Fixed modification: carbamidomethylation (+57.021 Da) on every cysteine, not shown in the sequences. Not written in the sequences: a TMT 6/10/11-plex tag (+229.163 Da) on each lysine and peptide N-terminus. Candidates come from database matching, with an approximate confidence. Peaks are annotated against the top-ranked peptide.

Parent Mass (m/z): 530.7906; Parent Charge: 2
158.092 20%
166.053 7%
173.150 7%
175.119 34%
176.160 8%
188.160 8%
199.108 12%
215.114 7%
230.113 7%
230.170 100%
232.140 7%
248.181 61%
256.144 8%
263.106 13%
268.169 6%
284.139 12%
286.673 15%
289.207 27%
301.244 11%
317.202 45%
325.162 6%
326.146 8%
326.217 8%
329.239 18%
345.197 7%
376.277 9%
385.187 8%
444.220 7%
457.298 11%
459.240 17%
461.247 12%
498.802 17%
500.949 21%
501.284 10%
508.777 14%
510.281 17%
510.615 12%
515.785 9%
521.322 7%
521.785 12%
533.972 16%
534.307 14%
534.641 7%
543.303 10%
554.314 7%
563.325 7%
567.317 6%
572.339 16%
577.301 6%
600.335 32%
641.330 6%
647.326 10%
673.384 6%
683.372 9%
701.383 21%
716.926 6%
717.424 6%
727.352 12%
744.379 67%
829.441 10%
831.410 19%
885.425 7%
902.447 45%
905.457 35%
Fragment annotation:
158.092: y1-NH3
175.119: y1
215.114: y2-NH3
230.170: tag ion
232.140: y2
289.207: a1
317.202: b1
385.187: int. PWT
444.220: y4-NH3
461.247: y4
521.785: parent-H2O++
572.339: a3
600.335: b3
647.326: y5
673.384: a4
683.372: b4-H2O
701.383: b4
727.352: y6-NH3
744.379: y6
829.441: b5
ID: SPWTQGR [confident]
Modified residues: only the fixed ones
Molecular formula: C44[13C]4H74N13[15N]O13
Calculated mass: 1059.5664 Da
Matched intensity: 45%
Cleavages seen: 6 of 6
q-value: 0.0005
Source protein: LIM domain and actin-binding protein 1 (Lima1, F1LR10)
Organism: Rattus norvegicus
Precursor neutral mass: 1059.567 Da
Order not shown by the fragments: none

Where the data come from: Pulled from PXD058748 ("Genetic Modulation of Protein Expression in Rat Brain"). Sample source (organism): Rattus norvegicus. The proteins were cleaved with trypsin. Data were collected with HCD fragmentation on Orbitrap Fusion.